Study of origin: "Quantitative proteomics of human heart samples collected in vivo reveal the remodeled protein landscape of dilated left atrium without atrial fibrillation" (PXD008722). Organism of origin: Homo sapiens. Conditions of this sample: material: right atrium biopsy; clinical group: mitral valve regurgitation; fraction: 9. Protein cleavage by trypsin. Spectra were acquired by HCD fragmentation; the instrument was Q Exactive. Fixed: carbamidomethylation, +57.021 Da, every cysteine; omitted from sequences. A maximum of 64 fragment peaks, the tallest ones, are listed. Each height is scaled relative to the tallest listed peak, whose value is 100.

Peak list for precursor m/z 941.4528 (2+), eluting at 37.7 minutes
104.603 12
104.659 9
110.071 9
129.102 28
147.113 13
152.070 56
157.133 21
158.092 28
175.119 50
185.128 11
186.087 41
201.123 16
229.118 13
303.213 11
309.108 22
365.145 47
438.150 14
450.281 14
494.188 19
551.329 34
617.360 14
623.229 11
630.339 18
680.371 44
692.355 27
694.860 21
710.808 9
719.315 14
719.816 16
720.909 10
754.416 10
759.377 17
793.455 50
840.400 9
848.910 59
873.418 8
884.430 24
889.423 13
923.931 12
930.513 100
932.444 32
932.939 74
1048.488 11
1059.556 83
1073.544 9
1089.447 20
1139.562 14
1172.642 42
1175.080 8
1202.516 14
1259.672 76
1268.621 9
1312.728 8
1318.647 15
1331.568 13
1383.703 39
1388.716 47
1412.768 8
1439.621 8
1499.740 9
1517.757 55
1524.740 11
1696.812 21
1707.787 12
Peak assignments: nothing assigned
First choice: no confident match